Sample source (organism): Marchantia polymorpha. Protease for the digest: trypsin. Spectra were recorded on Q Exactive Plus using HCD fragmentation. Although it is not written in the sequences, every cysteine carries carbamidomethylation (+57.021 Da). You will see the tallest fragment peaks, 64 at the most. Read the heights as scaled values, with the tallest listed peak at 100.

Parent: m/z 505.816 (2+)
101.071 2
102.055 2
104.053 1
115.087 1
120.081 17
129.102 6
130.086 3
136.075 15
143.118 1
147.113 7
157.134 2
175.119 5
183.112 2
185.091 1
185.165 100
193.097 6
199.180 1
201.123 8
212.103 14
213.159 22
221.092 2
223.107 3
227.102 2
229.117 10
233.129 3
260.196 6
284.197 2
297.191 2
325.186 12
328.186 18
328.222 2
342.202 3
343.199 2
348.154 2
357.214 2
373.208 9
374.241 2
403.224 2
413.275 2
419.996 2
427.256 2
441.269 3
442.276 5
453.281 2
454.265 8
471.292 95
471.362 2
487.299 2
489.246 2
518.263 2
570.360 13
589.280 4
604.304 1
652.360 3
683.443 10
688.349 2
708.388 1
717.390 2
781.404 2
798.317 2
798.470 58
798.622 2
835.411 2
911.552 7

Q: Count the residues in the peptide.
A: The peptide is 9 residues long.

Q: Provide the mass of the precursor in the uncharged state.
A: (m/z − 1.00728) × 2 = 1009.617 Da.

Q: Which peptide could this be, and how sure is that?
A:
#1 VIDLVPNLK, probability 99%

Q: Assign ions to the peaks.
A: [(129.10, "y1-H2O"), (130.09, "y1-NH3"), (147.11, "y1"), (185.17, "a2"), (201.12, "ID-CO internal"), (212.10, "PN internal"), (213.16, "b2"), (229.12, "ID internal"), (260.20, "y2"), (325.19, "PNL internal"), (328.19, "b3"), (342.20, "IDL internal"), (357.21, "y3-NH3"), (374.24, "y3"), (413.28, "a4"), (441.27, "b4"), (453.28, "y4-H2O"), (454.27, "y4-NH3"), (471.29, "y4"), (570.36, "y5"), (683.44, "y6"), (798.47, "y7"), (911.55, "y8")]